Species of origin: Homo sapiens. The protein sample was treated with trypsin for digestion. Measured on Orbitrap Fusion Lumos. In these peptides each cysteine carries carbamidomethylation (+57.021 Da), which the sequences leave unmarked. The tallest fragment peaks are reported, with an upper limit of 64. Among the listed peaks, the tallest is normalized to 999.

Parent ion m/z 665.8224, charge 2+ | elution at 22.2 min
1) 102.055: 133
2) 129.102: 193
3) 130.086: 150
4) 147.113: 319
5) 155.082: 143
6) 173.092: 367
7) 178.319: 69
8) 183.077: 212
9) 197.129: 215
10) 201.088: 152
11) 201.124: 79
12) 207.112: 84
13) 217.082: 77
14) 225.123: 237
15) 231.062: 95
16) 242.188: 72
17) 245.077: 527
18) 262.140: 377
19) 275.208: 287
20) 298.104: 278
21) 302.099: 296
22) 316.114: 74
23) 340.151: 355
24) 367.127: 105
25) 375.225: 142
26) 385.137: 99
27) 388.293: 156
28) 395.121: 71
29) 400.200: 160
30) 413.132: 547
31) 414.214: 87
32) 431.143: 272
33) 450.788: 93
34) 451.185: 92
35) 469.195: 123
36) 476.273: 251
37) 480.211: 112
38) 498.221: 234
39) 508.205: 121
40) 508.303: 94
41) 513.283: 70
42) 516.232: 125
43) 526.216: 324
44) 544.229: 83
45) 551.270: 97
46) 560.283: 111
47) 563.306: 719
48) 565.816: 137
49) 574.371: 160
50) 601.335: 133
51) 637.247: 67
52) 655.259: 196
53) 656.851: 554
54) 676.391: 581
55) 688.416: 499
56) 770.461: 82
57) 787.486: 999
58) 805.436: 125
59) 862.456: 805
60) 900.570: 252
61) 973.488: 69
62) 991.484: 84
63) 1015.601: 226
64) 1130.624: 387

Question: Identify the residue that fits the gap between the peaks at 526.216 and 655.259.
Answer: Observed 129.043, residue mass 129.043, matched to glutamate (E).

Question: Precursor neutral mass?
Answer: Applying (m/z − 1.00728) × 2 yields 1329.630 Da.

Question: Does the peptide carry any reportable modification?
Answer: Yes, cyclisation to pyroglutamate on the N-terminus.

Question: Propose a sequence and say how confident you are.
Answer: (pyro)-QLDEGEISTIDK (prob. 0.99)

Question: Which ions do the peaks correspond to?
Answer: 147.11 [y1]; 262.14 [y2]; 375.23 [y3]; 476.27 [y4]; 563.31 [y5]; 676.39 [y6]; 805.44 [y7]; 862.46 [y8]; 225.12 [b2]; 340.15 [b3]; 469.20 [b4]; 526.22 [b5]; 655.26 [b6]; 129.10 [y1-H2O]; 130.09 [y1-NH3]; 973.49 [y9-H2O]; 207.11 [b2-H2O]; 451.19 [b4-H2O]; 508.21 [b5-H2O]; 637.25 [b6-H2O]; 197.13 [a2]; 498.22 [a5]; 302.10 [internal DEG]; 102.06 [immonium E]
Further peaks fit a co-eluting peptide: EADDIVNWLKK (2+), giving 201.09 [b2]; 275.21 [y2]; 316.11 [b3]; 388.29 [y3]; 431.14 [b4]; 544.23 [b5]; 574.37 [y4]; 688.42 [y5]; 787.49 [y6]; 900.57 [y7]; 1015.60 [y8]; 1130.62 [y9]